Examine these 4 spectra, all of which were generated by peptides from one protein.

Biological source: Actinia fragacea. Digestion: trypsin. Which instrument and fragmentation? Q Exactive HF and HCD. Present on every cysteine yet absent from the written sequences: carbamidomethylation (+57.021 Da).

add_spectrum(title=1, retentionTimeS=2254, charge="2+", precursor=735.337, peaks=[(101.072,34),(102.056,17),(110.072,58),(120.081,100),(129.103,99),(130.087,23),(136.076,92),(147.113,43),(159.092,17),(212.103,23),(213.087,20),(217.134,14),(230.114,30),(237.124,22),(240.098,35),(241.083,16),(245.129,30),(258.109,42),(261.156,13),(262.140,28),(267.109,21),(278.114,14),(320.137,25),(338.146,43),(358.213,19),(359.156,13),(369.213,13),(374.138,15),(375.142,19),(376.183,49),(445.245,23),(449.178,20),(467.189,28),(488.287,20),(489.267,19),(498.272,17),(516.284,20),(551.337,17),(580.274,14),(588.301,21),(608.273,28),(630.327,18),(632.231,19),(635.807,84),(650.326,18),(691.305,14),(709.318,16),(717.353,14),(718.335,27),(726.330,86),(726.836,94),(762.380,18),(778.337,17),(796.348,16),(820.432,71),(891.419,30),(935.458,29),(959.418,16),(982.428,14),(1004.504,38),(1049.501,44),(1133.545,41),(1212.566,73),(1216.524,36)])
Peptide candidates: {"QEYNDGLRQEFA": "99%"}
Assignments: Imm-F = 120.081; prec-18^2 13C = 726.836; Imm-Y = 136.076; prec-18^2 = 726.330; y10 = 1212.566; y7 = 820.432; y9 = 1049.501; b2 = 258.109; b10-17 = 1216.524; b2-18 = 240.098; a1 = 101.072; a2 = 230.114; y8 = 935.458; b10-18^2 = 608.273; y2 = 237.124; b5-18 = 632.231; y5 = 650.326; Imm-E = 102.056; b8-17 = 959.418; b2-17 = 241.083; internal-YN = 278.114

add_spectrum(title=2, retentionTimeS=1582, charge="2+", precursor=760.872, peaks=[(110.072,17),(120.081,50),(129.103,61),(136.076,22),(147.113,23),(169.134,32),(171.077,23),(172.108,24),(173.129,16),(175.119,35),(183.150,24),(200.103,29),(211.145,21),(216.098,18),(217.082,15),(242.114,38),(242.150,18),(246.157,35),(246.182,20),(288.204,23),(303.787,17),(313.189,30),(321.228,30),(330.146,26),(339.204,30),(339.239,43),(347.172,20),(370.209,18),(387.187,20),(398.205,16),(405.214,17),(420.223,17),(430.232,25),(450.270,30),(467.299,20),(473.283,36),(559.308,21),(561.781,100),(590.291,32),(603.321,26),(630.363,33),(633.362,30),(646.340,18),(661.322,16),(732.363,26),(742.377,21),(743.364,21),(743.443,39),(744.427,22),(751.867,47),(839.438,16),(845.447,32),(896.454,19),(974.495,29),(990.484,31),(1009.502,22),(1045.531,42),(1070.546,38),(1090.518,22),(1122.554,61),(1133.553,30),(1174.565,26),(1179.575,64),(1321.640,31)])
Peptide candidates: {"QAFEAEIEANKDR": "99%"}
Assignments: Imm-F = 120.081; prec-18^2 = 751.867; y9 = 1045.531; y1 = 175.119; y7 = 845.447; y11 = 1321.640; y8 = 974.495; b2 = 200.103; y5 = 603.321; b3-17 = 330.146; y6 = 732.363; y10 = 1174.565; a2 = 172.108; b3 = 347.172; y11^2 = 661.322

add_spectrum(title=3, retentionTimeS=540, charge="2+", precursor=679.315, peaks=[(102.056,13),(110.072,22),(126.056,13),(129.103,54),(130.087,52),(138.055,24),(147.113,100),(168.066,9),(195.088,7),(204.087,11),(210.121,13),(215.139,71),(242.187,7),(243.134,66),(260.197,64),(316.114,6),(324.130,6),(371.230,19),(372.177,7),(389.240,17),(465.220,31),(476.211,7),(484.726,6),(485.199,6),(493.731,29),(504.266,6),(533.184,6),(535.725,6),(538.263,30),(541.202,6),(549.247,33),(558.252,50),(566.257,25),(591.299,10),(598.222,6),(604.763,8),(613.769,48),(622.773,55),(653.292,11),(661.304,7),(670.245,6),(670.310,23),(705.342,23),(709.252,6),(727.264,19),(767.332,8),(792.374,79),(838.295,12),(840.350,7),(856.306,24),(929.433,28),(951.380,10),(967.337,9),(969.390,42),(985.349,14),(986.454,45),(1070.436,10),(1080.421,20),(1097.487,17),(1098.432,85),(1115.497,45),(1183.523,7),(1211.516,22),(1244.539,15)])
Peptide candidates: {"IEEGHSNSDEIK": "99%"}
Assignments: y1 = 147.113; b10 = 1098.432; y7 = 792.374; a2 = 215.139; b2 = 243.134; y2 = 260.197; y11^2 = 622.773; y1-18 = 129.103; y1-17 = 130.087; y10^2 = 558.252; y11-18^2 = 613.769; y10 = 1115.497; y9 = 986.454; b9 = 969.390; y10-18^2 = 549.247; y8^2 = 465.220; a5 = 538.263; y9^2 = 493.731; y8 = 929.433; b5 = 566.257; y6 = 705.342; prec-18^2 = 670.310; Imm-H = 110.072; b11 = 1211.516; b10-18 = 1080.421; y3-18 = 371.230; y10-18 = 1097.487; y3 = 389.240; y11 = 1244.539; Imm-E = 102.056; b6 = 653.292; b9-18 = 951.380; a10 = 1070.436; y5 = 591.299; b7 = 767.332; a11 = 1183.523; internal-GH = 195.088; y2-18 = 242.187; b3 = 372.177; internal-EGH = 324.130; b9^2 = 485.199; y4 = 504.266; internal-EEG = 316.114; b10-17^2 = 541.202; y9-18^2 = 484.726

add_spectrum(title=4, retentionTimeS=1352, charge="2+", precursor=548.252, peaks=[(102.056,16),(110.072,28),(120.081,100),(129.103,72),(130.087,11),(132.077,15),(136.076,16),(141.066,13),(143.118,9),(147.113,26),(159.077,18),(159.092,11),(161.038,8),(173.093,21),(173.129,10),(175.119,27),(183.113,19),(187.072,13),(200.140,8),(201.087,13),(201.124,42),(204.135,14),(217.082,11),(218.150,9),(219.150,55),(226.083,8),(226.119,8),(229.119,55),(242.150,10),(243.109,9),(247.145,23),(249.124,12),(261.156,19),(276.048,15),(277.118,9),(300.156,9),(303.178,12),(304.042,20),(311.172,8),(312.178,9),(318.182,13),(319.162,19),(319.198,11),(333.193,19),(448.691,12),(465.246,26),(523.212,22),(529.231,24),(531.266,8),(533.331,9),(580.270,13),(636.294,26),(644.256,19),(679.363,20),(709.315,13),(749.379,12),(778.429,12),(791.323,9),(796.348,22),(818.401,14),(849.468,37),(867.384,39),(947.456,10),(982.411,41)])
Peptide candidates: {"IDASEDGFNK": "99%"}
Assignments: Imm-F = 120.081; y1-18 = 129.103; b2 = 229.119; a2 = 201.124; y9 = 982.411; y8 = 867.384; y4 = 465.246; y1 = 147.113; y7 = 796.348; y2 = 261.156; Imm-E = 102.056; y6 = 709.315; y5 = 580.270; y1-17 = 130.087; b3 = 300.156

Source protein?
Spectrin alpha chain, non-erythrocytic 1-like (LOC116308157, A0A6P8J9G7, Actinia tenebrosa).